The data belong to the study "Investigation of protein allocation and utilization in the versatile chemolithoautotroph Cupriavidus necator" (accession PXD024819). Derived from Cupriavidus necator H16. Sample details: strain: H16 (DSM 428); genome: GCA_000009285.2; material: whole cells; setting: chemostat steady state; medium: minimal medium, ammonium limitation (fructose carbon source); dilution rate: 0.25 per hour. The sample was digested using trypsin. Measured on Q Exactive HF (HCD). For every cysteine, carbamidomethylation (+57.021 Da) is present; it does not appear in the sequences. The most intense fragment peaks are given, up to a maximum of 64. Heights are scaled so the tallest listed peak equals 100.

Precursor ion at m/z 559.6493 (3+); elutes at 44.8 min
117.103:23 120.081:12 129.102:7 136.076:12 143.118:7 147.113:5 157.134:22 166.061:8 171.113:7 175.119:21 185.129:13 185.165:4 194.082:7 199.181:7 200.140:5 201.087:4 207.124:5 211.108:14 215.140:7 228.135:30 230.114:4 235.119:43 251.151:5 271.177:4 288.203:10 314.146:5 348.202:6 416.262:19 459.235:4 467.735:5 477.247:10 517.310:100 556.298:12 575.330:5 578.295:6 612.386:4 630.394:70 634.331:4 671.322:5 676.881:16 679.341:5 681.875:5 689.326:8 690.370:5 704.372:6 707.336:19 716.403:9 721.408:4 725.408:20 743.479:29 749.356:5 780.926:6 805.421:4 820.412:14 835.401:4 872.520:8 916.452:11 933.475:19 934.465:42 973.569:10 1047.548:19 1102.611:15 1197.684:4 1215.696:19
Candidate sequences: {"VQPHLETELLTQLR": 0.99}
Modifications: none; Chemical formula: C74H125N21O23; Calculated mass: 1675.9257 Da; Mass error: +0.2 ppm; Matched intensity: 72%; Cleavages seen: 12 of 13; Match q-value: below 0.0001; From protein: Transcriptional accessory protein (tex, Q0KBQ7); Precursor neutral mass: 1675.926 Da; Order not fixed by the main ion series: V1-Q2
Labelled peaks: 517.310 [y4], 630.394 [y5], 235.119 [int. PH], 934.465 [b8], 228.135 [b2], 743.479 [y6], 175.119 [y1], 725.408 [y12^2], 1047.548 [b9], 1215.696 [y10], 707.336 [int. PHLETE], 416.262 [y3], 676.881 [y11^2], 1102.611 [y9], 211.108 [b2-NH3], 916.452 [b8-H2O], 288.203 [y2], 477.247 [int. PHLE], 973.569 [y8], 716.403 [y12-H2O^2], 872.520 [y7], 215.140 [int. LT], 704.372 [b6], 348.202 [int. PHL], 780.926 [y13-NH3^2], 578.295 [int. PHLET], 207.124 [int. PH-CO], 575.330 [b5], 200.140 [a2], 251.151 [int. HL], 467.735 [b8^2], 612.386 [y5-H2O], 805.421 [b7], 271.177 [y2-NH3], 1197.684 [y10-H2O], 230.114 [int. TQ]